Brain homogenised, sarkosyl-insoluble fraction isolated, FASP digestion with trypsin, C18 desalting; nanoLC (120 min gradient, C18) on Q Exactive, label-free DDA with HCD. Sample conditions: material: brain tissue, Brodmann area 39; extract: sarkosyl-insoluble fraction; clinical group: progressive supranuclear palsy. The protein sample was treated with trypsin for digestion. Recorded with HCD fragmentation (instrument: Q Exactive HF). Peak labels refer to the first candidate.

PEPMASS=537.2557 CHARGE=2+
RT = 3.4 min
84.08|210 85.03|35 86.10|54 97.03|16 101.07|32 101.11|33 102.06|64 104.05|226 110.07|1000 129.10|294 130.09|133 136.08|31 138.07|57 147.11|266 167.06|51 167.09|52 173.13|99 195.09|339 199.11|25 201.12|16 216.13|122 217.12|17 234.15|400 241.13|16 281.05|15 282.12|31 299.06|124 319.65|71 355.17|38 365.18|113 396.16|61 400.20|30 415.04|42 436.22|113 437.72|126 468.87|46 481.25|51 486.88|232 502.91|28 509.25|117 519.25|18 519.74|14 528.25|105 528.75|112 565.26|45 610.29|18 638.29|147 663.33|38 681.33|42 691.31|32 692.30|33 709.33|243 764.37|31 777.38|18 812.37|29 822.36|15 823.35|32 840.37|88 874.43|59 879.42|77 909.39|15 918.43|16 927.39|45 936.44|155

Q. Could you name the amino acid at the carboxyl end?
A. K (lysine).

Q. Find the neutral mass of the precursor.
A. With 1.00728 as the proton mass, (m/z − 1.00728) × 2 = 1072.497 Da.

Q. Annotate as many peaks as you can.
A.
147.11,y1 +K
234.15,y2 +S
365.18,y3 +M
436.22,y4 +A
565.26,y5 +E
879.42,y8 +SNI
936.44,y9 +G
195.09,b2 +HG
282.12,b3 +S
396.16,b4 +N
509.25,b5 +I
638.29,b6 +E
319.65,b6²⁺
709.33,b7 +A
355.17,b7²⁺
840.37,b8 +M
927.39,b9 +S
129.10,y1-H2O
130.09,y1-NH3
216.13,y2-H2O
217.12,y2-NH3
918.43,y9-H2O
691.31,b7-H2O
692.30,b7-NH3
822.36,b8-H2O
909.39,b9-H2O
167.09,a2
481.25,a5
610.29,a6
681.33,a7
528.25,parent-H2O²⁺
84.08,imm(K-NH3)
86.10,imm(L/I)
101.11,imm(K)
102.06,imm(E)
104.05,imm(M)
110.07,imm(H)
528.75,parent-H2O²⁺ M+1

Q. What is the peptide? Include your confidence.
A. HGSNIEAMSK
Match confidence: almost certain, 99%

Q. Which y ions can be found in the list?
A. y1, y2, y3, y4, y5, y8 and y9.